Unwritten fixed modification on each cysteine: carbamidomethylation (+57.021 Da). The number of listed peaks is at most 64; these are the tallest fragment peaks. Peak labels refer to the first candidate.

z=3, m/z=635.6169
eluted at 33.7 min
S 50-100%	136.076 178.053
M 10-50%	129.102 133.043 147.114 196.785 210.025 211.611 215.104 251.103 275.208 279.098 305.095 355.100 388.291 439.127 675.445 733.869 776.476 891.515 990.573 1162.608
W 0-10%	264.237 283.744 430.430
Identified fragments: y1 at 147.11, y2 at 275.21, y3 at 388.29, y6 at 675.45, y7 at 776.48, y8 at 891.52, y9 at 990.57, y14^2 at 733.87, b2 at 279.10, b3 at 439.13, y1-H2O at 129.10, a2 at 251.10, int. DV at 215.10, imm(C(cam)) at 133.04, imm(Y) at 136.08
Interpretation: YDCSGCGDVDTSTVIKK
Match confidence: very strong
Competing matches: none in contention
Modifications: only the fixed ones; Formula: C77H125N21O31S2; Error: -0.2 ppm; Bond coverage: 9 of 16; Measured neutral mass: 1903.829 Da; Stretches of unproven order: Y1-D2, S4-D8, S12-V14

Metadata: The proteins had been digested by trypsin. Recorded with HCD fragmentation (instrument: Q Exactive).